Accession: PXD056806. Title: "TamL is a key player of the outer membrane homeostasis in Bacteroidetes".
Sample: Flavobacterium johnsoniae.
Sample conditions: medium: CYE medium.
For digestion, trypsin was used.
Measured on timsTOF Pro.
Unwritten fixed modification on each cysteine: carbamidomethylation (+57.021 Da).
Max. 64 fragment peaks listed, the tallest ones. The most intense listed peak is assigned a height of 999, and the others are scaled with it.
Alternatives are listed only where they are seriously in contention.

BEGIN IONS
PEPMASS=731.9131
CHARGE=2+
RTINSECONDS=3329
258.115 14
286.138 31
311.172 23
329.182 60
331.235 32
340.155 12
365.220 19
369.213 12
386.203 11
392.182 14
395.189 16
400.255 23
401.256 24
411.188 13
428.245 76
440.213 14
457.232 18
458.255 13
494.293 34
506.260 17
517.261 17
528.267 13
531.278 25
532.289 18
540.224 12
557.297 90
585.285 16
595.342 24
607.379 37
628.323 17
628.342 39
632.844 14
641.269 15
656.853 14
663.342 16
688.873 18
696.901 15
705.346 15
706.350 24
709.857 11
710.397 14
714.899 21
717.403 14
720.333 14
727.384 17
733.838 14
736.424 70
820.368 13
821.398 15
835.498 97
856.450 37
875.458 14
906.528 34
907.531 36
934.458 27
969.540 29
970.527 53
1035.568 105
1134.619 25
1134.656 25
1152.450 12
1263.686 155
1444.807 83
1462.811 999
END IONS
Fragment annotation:
y3+	331.235
y4+	494.293
y5+	607.379
y6+	736.424
y7+	835.498
y8+	906.528
y9+	1035.568
y10+	1134.656
y11+	1263.686
b3+	329.182
b4+	428.245
b5+	557.297
b6+	628.323
b8+	856.450
b9+	969.540
b3-H2O+	311.172
a4+	400.255
p+	1462.811
y8+ 13C	907.531
Putative IDs:
#1 AKEVEAVELYALK: very strong
Intensity explained: 69% | Cleavages seen: 9 of 12 | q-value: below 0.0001 | From protein: Multifunctional fusion protein (secDF, Q5I6C2) | Position in protein: 356-368 | Observed mass: 1461.812 Da | Order taken from the database: A1-K2, A11-K13